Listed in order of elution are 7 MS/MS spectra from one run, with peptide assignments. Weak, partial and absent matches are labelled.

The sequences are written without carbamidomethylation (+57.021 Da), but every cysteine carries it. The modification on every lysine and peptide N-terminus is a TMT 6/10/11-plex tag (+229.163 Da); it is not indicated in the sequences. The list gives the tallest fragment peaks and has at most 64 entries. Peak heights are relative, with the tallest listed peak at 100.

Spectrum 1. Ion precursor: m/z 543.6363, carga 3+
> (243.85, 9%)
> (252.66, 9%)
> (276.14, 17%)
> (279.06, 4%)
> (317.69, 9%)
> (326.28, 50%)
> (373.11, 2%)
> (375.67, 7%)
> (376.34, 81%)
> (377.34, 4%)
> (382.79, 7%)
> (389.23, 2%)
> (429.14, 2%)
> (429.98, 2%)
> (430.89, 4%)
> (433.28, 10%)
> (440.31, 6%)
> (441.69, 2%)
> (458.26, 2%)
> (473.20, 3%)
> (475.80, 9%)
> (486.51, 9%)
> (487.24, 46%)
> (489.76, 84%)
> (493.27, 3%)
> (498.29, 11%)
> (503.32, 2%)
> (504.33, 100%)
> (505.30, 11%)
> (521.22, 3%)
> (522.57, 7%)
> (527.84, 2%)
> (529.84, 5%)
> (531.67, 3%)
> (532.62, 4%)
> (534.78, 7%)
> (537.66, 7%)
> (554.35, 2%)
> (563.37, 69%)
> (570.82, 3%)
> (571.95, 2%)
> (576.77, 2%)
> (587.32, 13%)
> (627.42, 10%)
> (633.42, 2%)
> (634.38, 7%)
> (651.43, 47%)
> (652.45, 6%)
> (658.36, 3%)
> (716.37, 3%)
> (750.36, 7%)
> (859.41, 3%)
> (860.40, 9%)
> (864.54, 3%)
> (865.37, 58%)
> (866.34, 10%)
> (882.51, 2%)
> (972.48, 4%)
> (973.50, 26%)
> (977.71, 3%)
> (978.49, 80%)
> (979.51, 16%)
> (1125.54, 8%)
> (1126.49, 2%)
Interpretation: DQ[Deamidated]IYDIFQK, 90%
Monoisotopic mass: 1627.8863 Da; Matched intensity: 74%; Bonds covered: 6 of 8; Neutral mass: 1627.887 Da
Fragment assignments:
> (243.85, 9%) <?>
> (252.66, 9%) <y_2 2+>
> (276.14, 17%) <?>
> (279.06, 4%) <?>
> (317.69, 9%) <?>
> (326.28, 50%) <y_3 2+>
> (373.11, 2%) <?>
> (375.67, 7%) <b_4 2+>
> (376.34, 81%) <y_1>
> (377.34, 4%) <y_1 isotope>
> (382.79, 7%) <y_4 2+>
> (389.23, 2%) <?>
> (429.14, 2%) <?>
> (429.98, 2%) <?>
> (430.89, 4%) <?>
> (433.28, 10%) <b_5 2+>
> (440.31, 6%) <y_5 2+>
> (441.69, 2%) <?>
> (458.26, 2%) <?>
> (473.20, 3%) <?>
> (475.80, 9%) <?>
> (486.51, 9%) <?>
> (487.24, 46%) <?>
> (489.76, 84%) <b_6 2+>
> (493.27, 3%) <?>
> (498.29, 11%) <?>
> (503.32, 2%) <?>
> (504.33, 100%) <y_2>
> (505.30, 11%) <y_2 isotope>
> (521.22, 3%) <?>
> (522.57, 7%) <?>
> (527.84, 2%) <?>
> (529.84, 5%) <?>
> (531.67, 3%) <?>
> (532.62, 4%) <?>
> (534.78, 7%) <?>
> (537.66, 7%) <?>
> (554.35, 2%) <b_7-H2O 2+>
> (563.37, 69%) <b_7 2+>
> (570.82, 3%) <?>
> (571.95, 2%) <?>
> (576.77, 2%) <?>
> (587.32, 13%) <b_3>
> (627.42, 10%) <b_8 2+>
> (633.42, 2%) <y_3-H2O>
> (634.38, 7%) <?>
> (651.43, 47%) <y_3>
> (652.45, 6%) <y_3 isotope>
> (658.36, 3%) <?>
> (716.37, 3%) <?>
> (750.36, 7%) <b_4>
> (859.41, 3%) <?>
> (860.40, 9%) <?>
> (864.54, 3%) <?>
> (865.37, 58%) <b_5>
> (866.34, 10%) <b_5 isotope>
> (882.51, 2%) <?>
> (972.48, 4%) <?>
> (973.50, 26%) <?>
> (977.71, 3%) <?>
> (978.49, 80%) <b_6>
> (979.51, 16%) <b_6 isotope>
> (1125.54, 8%) <b_7>
> (1126.49, 2%) <b_7 isotope>

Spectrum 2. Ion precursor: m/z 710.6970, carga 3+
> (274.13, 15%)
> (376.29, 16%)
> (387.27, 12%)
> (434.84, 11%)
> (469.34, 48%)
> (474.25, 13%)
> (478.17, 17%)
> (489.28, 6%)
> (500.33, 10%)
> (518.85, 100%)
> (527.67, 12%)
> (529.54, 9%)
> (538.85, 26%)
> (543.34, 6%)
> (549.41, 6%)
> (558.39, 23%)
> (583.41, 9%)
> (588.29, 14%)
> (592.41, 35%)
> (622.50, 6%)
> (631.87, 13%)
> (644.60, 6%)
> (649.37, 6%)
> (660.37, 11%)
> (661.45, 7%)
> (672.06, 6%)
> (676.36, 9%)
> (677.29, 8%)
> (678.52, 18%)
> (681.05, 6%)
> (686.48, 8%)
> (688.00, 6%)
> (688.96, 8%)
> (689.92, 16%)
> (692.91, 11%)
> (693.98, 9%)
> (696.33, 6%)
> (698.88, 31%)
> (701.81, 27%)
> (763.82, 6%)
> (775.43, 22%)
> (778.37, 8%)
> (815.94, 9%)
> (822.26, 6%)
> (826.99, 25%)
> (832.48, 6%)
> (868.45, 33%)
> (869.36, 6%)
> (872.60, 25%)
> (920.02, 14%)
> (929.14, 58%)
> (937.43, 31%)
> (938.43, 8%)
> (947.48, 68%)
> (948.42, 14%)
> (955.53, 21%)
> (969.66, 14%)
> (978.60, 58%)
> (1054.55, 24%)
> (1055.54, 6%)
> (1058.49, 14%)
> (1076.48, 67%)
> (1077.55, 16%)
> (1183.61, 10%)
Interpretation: SLQFYSVEN[Deamidated]GDCLLVR, 40%
Neutral mass: 2129.069 Da
Fragment assignments:
> (274.13, 15%) <y_2>
> (376.29, 16%) <?>
> (387.27, 12%) <y_3>
> (434.84, 11%) <?>
> (469.34, 48%) <?>
> (474.25, 13%) <y_8 2+>
> (478.17, 17%) <?>
> (489.28, 6%) <?>
> (500.33, 10%) <y_4>
> (518.85, 100%) <?>
> (527.67, 12%) <?>
> (529.54, 9%) <?>
> (538.85, 26%) <y_9 2+>
> (543.34, 6%) <?>
> (549.41, 6%) <?>
> (558.39, 23%) <b_3>
> (583.41, 9%) <b_8-H2O 2+>
> (588.29, 14%) <y_10 2+>
> (592.41, 35%) <b_8 2+>
> (622.50, 6%) <?>
> (631.87, 13%) <y_11 2+>
> (644.60, 6%) <?>
> (649.37, 6%) <?>
> (660.37, 11%) <y_5>
> (661.45, 7%) <?>
> (672.06, 6%) <?>
> (676.36, 9%) <?>
> (677.29, 8%) <?>
> (678.52, 18%) <b_10 2+>
> (681.05, 6%) <?>
> (686.48, 8%) <?>
> (688.00, 6%) <?>
> (688.96, 8%) <?>
> (689.92, 16%) <?>
> (692.91, 11%) <?>
> (693.98, 9%) <?>
> (696.33, 6%) <?>
> (698.88, 31%) <?>
> (701.81, 27%) <?>
> (763.82, 6%) <?>
> (775.43, 22%) <y_6>
> (778.37, 8%) <?>
> (815.94, 9%) <b_12 2+>
> (822.26, 6%) <?>
> (826.99, 25%) <?>
> (832.48, 6%) <y_7>
> (868.45, 33%) <b_5>
> (869.36, 6%) <b_5 isotope>
> (872.60, 25%) <b_13 2+>
> (920.02, 14%) <b_14-H2O 2+>
> (929.14, 58%) <b_14 2+>
> (937.43, 31%) <b_6-H2O>
> (938.43, 8%) <?>
> (947.48, 68%) <y_8>
> (948.42, 14%) <y_8 isotope>
> (955.53, 21%) <b_6>
> (969.66, 14%) <b_15-H2O 2+>
> (978.60, 58%) <b_15 2+>
> (1054.55, 24%) <b_7>
> (1055.54, 6%) <b_7 isotope>
> (1058.49, 14%) <y_9-H2O>
> (1076.48, 67%) <y_9>
> (1077.55, 16%) <y_9 isotope>
> (1183.61, 10%) <b_8>

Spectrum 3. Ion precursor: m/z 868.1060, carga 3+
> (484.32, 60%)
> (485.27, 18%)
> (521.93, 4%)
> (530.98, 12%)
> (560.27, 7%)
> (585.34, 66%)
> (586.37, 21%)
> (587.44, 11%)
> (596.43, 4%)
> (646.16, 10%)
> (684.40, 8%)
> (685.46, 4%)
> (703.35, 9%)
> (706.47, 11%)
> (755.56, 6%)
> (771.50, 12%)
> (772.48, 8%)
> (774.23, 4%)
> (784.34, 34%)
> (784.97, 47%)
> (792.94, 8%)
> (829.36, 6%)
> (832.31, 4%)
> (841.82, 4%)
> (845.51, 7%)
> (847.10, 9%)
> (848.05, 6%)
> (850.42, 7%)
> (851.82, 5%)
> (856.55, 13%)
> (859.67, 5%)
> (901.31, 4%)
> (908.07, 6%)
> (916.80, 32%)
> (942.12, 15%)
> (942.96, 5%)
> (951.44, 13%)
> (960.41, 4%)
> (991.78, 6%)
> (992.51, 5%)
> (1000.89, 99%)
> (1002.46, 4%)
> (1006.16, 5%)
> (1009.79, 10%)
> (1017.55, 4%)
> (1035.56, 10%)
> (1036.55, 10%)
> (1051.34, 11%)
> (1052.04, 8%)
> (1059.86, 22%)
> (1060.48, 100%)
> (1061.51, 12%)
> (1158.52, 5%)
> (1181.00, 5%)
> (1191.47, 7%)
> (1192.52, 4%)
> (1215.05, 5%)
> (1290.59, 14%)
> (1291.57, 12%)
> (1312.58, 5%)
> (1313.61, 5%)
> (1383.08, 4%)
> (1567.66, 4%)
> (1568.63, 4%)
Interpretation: NTEEAANTMVNYYTSVTPVLR, 99%
Monoisotopic mass: 2601.2948 Da; Matched intensity: 58%; Bonds covered: 11 of 20; Neutral mass: 2601.296 Da
Fragment assignments:
> (484.32, 60%) <y_4>
> (485.27, 18%) <y_4 isotope>
> (521.93, 4%) <?>
> (530.98, 12%) <b_8 2+>
> (560.27, 7%) <?>
> (585.34, 66%) <y_5>
> (586.37, 21%) <y_5 isotope>
> (587.44, 11%) <?>
> (596.43, 4%) <?>
> (646.16, 10%) <b_10 2+>
> (684.40, 8%) <y_6>
> (685.46, 4%) <y_6 isotope>
> (703.35, 9%) <b_4>
> (706.47, 11%) <y_12 2+>
> (755.56, 6%) <?>
> (771.50, 12%) <y_7>
> (772.48, 8%) <?>
> (774.23, 4%) <b_5>
> (784.34, 34%) <b_12 2+>
> (784.97, 47%) <?>
> (792.94, 8%) <?>
> (829.36, 6%) <?>
> (832.31, 4%) <?>
> (841.82, 4%) <?>
> (845.51, 7%) <b_6>
> (847.10, 9%) <?>
> (848.05, 6%) <?>
> (850.42, 7%) <?>
> (851.82, 5%) <?>
> (856.55, 13%) <?>
> (859.67, 5%) <?>
> (901.31, 4%) <?>
> (908.07, 6%) <?>
> (916.80, 32%) <b_14 2+>
> (942.12, 15%) <?>
> (942.96, 5%) <?>
> (951.44, 13%) <?>
> (960.41, 4%) <?>
> (991.78, 6%) <?>
> (992.51, 5%) <?>
> (1000.89, 99%) <?>
> (1002.46, 4%) <?>
> (1006.16, 5%) <?>
> (1009.79, 10%) <b_16 2+>
> (1017.55, 4%) <y_9-H2O>
> (1035.56, 10%) <y_9>
> (1036.55, 10%) <?>
> (1051.34, 11%) <?>
> (1052.04, 8%) <?>
> (1059.86, 22%) <b_17 2+>
> (1060.48, 100%) <b_8>
> (1061.51, 12%) <b_8 isotope>
> (1158.52, 5%) <?>
> (1181.00, 5%) <?>
> (1191.47, 7%) <b_9>
> (1192.52, 4%) <b_9 isotope>
> (1215.05, 5%) <?>
> (1290.59, 14%) <b_10>
> (1291.57, 12%) <b_10 isotope>
> (1312.58, 5%) <y_11>
> (1313.61, 5%) <?>
> (1383.08, 4%) <?>
> (1567.66, 4%) <b_12>
> (1568.63, 4%) <b_12 isotope>

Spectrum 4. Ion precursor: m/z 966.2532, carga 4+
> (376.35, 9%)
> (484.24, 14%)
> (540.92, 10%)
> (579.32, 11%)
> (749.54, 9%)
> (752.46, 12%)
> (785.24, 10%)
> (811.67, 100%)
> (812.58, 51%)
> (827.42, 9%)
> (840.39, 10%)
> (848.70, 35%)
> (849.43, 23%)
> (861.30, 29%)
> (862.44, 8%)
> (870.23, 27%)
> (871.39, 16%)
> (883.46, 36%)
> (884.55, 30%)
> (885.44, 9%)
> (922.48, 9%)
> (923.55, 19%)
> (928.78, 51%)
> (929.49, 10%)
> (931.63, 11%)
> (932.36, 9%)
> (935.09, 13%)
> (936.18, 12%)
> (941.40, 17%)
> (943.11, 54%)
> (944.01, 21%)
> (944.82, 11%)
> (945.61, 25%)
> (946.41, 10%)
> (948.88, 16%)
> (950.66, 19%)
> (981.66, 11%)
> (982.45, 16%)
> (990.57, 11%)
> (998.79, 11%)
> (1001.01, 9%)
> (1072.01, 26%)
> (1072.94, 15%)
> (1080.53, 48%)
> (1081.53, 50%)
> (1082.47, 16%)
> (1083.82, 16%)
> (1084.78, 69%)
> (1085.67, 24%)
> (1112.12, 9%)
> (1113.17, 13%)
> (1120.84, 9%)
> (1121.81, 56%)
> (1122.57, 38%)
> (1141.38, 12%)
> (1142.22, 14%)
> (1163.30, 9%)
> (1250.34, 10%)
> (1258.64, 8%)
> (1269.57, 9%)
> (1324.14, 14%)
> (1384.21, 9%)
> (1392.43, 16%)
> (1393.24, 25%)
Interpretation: PHDYQPLPGMSENPSVYVPGVVSTVVPDSAHK, 90%
Monoisotopic mass: 3860.9813 Da; Matched intensity: 33%; Bonds covered: 13 of 31; Neutral mass: 3860.984 Da
Fragment assignments:
> (376.35, 9%) <y_1>
> (484.24, 14%) <b_6 2+>
> (540.92, 10%) <b_7 2+>
> (579.32, 11%) <b_3>
> (749.54, 9%) <?>
> (752.46, 12%) <?>
> (785.24, 10%) <?>
> (811.67, 100%) <y_14 2+>
> (812.58, 51%) <?>
> (827.42, 9%) <?>
> (840.39, 10%) <?>
> (848.70, 35%) <b_13 2+>
> (849.43, 23%) <?>
> (861.30, 29%) <?>
> (862.44, 8%) <?>
> (870.23, 27%) <b_5>
> (871.39, 16%) <b_5 isotope>
> (883.46, 36%) <y_6>
> (884.55, 30%) <?>
> (885.44, 9%) <?>
> (922.48, 9%) <?>
> (923.55, 19%) <?>
> (928.78, 51%) <?>
> (929.49, 10%) <?>
> (931.63, 11%) <?>
> (932.36, 9%) <?>
> (935.09, 13%) <?>
> (936.18, 12%) <?>
> (941.40, 17%) <?>
> (943.11, 54%) <?>
> (944.01, 21%) <?>
> (944.82, 11%) <?>
> (945.61, 25%) <?>
> (946.41, 10%) <?>
> (948.88, 16%) <?>
> (950.66, 19%) <?>
> (981.66, 11%) <?>
> (982.45, 16%) <y_7>
> (990.57, 11%) <?>
> (998.79, 11%) <?>
> (1001.01, 9%) <?>
> (1072.01, 26%) <b_17 2+>
> (1072.94, 15%) <?>
> (1080.53, 48%) <b_7>
> (1081.53, 50%) <y_8>
> (1082.47, 16%) <y_8 isotope>
> (1083.82, 16%) <?>
> (1084.78, 69%) <?>
> (1085.67, 24%) <?>
> (1112.12, 9%) <b_18-H2O 2+>
> (1113.17, 13%) <?>
> (1120.84, 9%) <?>
> (1121.81, 56%) <?>
> (1122.57, 38%) <?>
> (1141.38, 12%) <y_20 2+>
> (1142.22, 14%) <?>
> (1163.30, 9%) <?>
> (1250.34, 10%) <?>
> (1258.64, 8%) <?>
> (1269.57, 9%) <y_10>
> (1324.14, 14%) <?>
> (1384.21, 9%) <?>
> (1392.43, 16%) <?>
> (1393.24, 25%) <?>

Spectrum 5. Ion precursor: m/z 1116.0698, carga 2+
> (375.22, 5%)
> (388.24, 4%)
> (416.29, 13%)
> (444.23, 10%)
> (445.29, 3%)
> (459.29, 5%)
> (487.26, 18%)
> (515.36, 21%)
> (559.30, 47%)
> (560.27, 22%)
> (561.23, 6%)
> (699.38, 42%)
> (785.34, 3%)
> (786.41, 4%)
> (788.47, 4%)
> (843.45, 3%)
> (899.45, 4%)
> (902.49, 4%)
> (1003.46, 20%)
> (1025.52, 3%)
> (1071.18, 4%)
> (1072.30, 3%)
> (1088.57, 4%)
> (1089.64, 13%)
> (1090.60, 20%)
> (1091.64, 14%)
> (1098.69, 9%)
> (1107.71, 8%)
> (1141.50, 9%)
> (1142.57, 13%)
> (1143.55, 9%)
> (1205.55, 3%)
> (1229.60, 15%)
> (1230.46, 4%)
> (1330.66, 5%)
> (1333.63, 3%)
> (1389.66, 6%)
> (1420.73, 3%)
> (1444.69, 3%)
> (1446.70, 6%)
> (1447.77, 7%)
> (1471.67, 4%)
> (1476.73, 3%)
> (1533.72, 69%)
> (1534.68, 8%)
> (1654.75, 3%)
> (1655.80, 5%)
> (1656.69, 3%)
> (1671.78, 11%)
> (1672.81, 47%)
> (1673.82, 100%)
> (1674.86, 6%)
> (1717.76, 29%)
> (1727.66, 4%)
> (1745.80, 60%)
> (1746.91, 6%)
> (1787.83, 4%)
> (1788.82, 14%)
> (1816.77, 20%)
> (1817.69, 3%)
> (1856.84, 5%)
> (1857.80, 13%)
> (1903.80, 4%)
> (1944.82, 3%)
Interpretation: VDDPELQDSIQ[Deamidated]ASLDSIR, 60%; or VDDPELQ[Deamidated]DSIQASLDSIR, 20%
Neutral mass: 2230.125 Da
Fragment assignments (top candidate):
> (375.22, 5%) <y_3>
> (388.24, 4%) <?>
> (416.29, 13%) <a_2>
> (444.23, 10%) <b_2>
> (445.29, 3%) <b_2 isotope>
> (459.29, 5%) <?>
> (487.26, 18%) <?>
> (515.36, 21%) <?>
> (559.30, 47%) <b_3>
> (560.27, 22%) <b_3 isotope>
> (561.23, 6%) <?>
> (699.38, 42%) <?>
> (785.34, 3%) <b_5>
> (786.41, 4%) <?>
> (788.47, 4%) <y_14 2+>
> (843.45, 3%) <?>
> (899.45, 4%) <?>
> (902.49, 4%) <?>
> (1003.46, 20%) <y_9>
> (1025.52, 3%) <?>
> (1071.18, 4%) <?>
> (1072.30, 3%) <?>
> (1088.57, 4%) <?>
> (1089.64, 13%) <?>
> (1090.60, 20%) <y_10>
> (1091.64, 14%) <y_10 isotope>
> (1098.69, 9%) <?>
> (1107.71, 8%) <?>
> (1141.50, 9%) <b_8>
> (1142.57, 13%) <?>
> (1143.55, 9%) <?>
> (1205.55, 3%) <y_11>
> (1229.60, 15%) <?>
> (1230.46, 4%) <?>
> (1330.66, 5%) <?>
> (1333.63, 3%) <y_12>
> (1389.66, 6%) <?>
> (1420.73, 3%) <?>
> (1444.69, 3%) <?>
> (1446.70, 6%) <y_13>
> (1447.77, 7%) <?>
> (1471.67, 4%) <?>
> (1476.73, 3%) <?>
> (1533.72, 69%) <?>
> (1534.68, 8%) <?>
> (1654.75, 3%) <y_15-H2O>
> (1655.80, 5%) <y_15-NH3>
> (1656.69, 3%) <y_15-NH3 isotope>
> (1671.78, 11%) <?>
> (1672.81, 47%) <y_15>
> (1673.82, 100%) <?>
> (1674.86, 6%) <?>
> (1717.76, 29%) <?>
> (1727.66, 4%) <?>
> (1745.80, 60%) <?>
> (1746.91, 6%) <?>
> (1787.83, 4%) <y_16>
> (1788.82, 14%) <?>
> (1816.77, 20%) <?>
> (1817.69, 3%) <?>
> (1856.84, 5%) <b_15>
> (1857.80, 13%) <?>
> (1903.80, 4%) <?>
> (1944.82, 3%) <?>

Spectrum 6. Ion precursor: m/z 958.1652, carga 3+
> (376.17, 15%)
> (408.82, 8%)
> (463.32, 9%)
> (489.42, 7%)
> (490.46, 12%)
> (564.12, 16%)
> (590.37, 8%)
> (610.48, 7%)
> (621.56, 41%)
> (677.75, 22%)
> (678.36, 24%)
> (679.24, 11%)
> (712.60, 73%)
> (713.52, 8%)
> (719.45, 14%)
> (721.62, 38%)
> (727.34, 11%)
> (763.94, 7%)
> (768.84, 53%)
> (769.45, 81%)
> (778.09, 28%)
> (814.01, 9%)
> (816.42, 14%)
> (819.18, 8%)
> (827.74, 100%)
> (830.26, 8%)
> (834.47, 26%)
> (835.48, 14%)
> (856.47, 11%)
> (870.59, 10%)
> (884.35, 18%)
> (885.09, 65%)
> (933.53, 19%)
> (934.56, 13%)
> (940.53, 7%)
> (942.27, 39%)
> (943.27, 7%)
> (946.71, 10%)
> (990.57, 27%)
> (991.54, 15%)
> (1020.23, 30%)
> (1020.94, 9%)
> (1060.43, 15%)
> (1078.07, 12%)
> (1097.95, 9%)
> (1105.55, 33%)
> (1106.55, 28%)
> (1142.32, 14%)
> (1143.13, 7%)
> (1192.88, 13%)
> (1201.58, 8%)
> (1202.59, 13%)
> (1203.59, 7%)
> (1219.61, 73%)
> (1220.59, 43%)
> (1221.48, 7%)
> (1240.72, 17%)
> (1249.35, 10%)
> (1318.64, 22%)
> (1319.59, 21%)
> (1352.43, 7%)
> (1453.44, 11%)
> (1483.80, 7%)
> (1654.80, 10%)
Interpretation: SQYAHYFDLSLVNN[Deamidated]GVDETLK, 95%
Monoisotopic mass: 2871.4696 Da; Matched intensity: 70%; Bonds covered: 16 of 20; Neutral mass: 2871.474 Da
Fragment assignments:
> (376.17, 15%) <y_1>
> (408.82, 8%) <b_5 2+>
> (463.32, 9%) <?>
> (489.42, 7%) <y_2>
> (490.46, 12%) <b_6 2+>
> (564.12, 16%) <?>
> (590.37, 8%) <y_3>
> (610.48, 7%) <y_9 2+>
> (621.56, 41%) <b_8 2+>
> (677.75, 22%) <b_9 2+>
> (678.36, 24%) <?>
> (679.24, 11%) <?>
> (712.60, 73%) <b_10-H2O 2+>
> (713.52, 8%) <?>
> (719.45, 14%) <y_4>
> (721.62, 38%) <b_10 2+>
> (727.34, 11%) <?>
> (763.94, 7%) <?>
> (768.84, 53%) <b_11-H2O 2+>
> (769.45, 81%) <?>
> (778.09, 28%) <b_11 2+>
> (814.01, 9%) <?>
> (816.42, 14%) <b_5 or y_13 2+>
> (819.18, 8%) <?>
> (827.74, 100%) <b_12 2+>
> (830.26, 8%) <?>
> (834.47, 26%) <y_5>
> (835.48, 14%) <y_5 isotope>
> (856.47, 11%) <?>
> (870.59, 10%) <?>
> (884.35, 18%) <b_13 2+>
> (885.09, 65%) <?>
> (933.53, 19%) <y_6>
> (934.56, 13%) <y_6 isotope>
> (940.53, 7%) <?>
> (942.27, 39%) <b_14 2+>
> (943.27, 7%) <?>
> (946.71, 10%) <?>
> (990.57, 27%) <y_7>
> (991.54, 15%) <y_7 isotope>
> (1020.23, 30%) <b_16 2+>
> (1020.94, 9%) <?>
> (1060.43, 15%) <?>
> (1078.07, 12%) <?>
> (1097.95, 9%) <y_17 2+>
> (1105.55, 33%) <y_8>
> (1106.55, 28%) <y_8 isotope>
> (1142.32, 14%) <b_18 2+>
> (1143.13, 7%) <?>
> (1192.88, 13%) <b_19 2+>
> (1201.58, 8%) <y_9-H2O>
> (1202.59, 13%) <y_9-NH3>
> (1203.59, 7%) <y_9-NH3 isotope>
> (1219.61, 73%) <y_9>
> (1220.59, 43%) <y_9 isotope>
> (1221.48, 7%) <?>
> (1240.72, 17%) <?>
> (1249.35, 10%) <b_20 2+>
> (1318.64, 22%) <y_10>
> (1319.59, 21%) <y_10 isotope>
> (1352.43, 7%) <?>
> (1453.44, 11%) <?>
> (1483.80, 7%) <?>
> (1654.80, 10%) <?>

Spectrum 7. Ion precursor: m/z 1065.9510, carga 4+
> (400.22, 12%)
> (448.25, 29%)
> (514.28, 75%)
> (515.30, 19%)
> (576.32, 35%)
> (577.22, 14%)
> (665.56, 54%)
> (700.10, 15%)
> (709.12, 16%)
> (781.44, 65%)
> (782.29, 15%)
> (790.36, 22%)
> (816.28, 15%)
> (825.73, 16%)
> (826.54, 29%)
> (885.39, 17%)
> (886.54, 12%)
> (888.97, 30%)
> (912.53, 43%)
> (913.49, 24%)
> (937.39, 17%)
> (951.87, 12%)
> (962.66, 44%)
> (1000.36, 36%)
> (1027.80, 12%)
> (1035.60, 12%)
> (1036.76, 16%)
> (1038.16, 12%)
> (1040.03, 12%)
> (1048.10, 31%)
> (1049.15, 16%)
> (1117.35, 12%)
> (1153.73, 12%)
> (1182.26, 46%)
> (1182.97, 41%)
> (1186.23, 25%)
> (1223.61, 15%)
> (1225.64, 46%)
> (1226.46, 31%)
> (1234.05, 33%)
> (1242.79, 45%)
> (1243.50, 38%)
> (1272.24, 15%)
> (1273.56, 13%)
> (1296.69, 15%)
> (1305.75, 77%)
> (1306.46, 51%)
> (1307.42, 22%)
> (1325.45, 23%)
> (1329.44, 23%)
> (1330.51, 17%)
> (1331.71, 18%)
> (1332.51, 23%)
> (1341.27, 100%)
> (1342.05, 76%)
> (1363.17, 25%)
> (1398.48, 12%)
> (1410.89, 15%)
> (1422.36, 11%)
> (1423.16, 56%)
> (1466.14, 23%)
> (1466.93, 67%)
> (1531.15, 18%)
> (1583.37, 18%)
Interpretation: GLNPGLMCQESYACSGTDEAIFECDECCSLQCLR with an M+1 precursor, 85%
Monoisotopic mass: 4258.7705 Da; Matched intensity: 41%; Bonds covered: 13 of 33; Neutral mass: 4259.775 Da (M+1 peak)
Fragment assignments:
> (400.22, 12%) <b_2>
> (448.25, 29%) <y_3>
> (514.28, 75%) <b_3>
> (515.30, 19%) <b_3 isotope>
> (576.32, 35%) <y_4>
> (577.22, 14%) <y_4 isotope>
> (665.56, 54%) <?>
> (700.10, 15%) <?>
> (709.12, 16%) <?>
> (781.44, 65%) <b_6>
> (782.29, 15%) <b_6 isotope>
> (790.36, 22%) <?>
> (816.28, 15%) <?>
> (825.73, 16%) <?>
> (826.54, 29%) <?>
> (885.39, 17%) <?>
> (886.54, 12%) <?>
> (888.97, 30%) <y_13 2+>
> (912.53, 43%) <b_7>
> (913.49, 24%) <b_7 isotope>
> (937.39, 17%) <?>
> (951.87, 12%) <?>
> (962.66, 44%) <?>
> (1000.36, 36%) <?>
> (1027.80, 12%) <?>
> (1035.60, 12%) <?>
> (1036.76, 16%) <?>
> (1038.16, 12%) <?>
> (1040.03, 12%) <?>
> (1048.10, 31%) <?>
> (1049.15, 16%) <?>
> (1117.35, 12%) <?>
> (1153.73, 12%) <y_18 2+>
> (1182.26, 46%) <y_19 2+>
> (1182.97, 41%) <?>
> (1186.23, 25%) <b_20 2+>
> (1223.61, 15%) <?>
> (1225.64, 46%) <y_20 2+ or y_9>
> (1226.46, 31%) <?>
> (1234.05, 33%) <?>
> (1242.79, 45%) <b_21 2+>
> (1243.50, 38%) <?>
> (1272.24, 15%) <?>
> (1273.56, 13%) <?>
> (1296.69, 15%) <y_21-H2O 2+>
> (1305.75, 77%) <y_21 2+>
> (1306.46, 51%) <?>
> (1307.42, 22%) <?>
> (1325.45, 23%) <?>
> (1329.44, 23%) <?>
> (1330.51, 17%) <?>
> (1331.71, 18%) <?>
> (1332.51, 23%) <?>
> (1341.27, 100%) <y_22 2+>
> (1342.05, 76%) <?>
> (1363.17, 25%) <?>
> (1398.48, 12%) <?>
> (1410.89, 15%) <?>
> (1422.36, 11%) <?>
> (1423.16, 56%) <?>
> (1466.14, 23%) <y_24 2+>
> (1466.93, 67%) <?>
> (1531.15, 18%) <?>
> (1583.37, 18%) <?>

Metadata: Sample organism: Homo sapiens. Sample details: run type: fraction series; strain: Jurkat; material: cells; health: T-cell acute lymphoblastic leukemia cell line; time: 4 hours; tmt channels: vehicle (DMSO) x3, ALV1 1 µM, ALV2 1 µM; fraction: 5. Digestion enzyme: trypsin. The mass spectrometer used was Orbitrap Fusion Lumos, with CID as the fragmentation method. Fragments were measured at unit resolution, so match them within 0.5 m/z.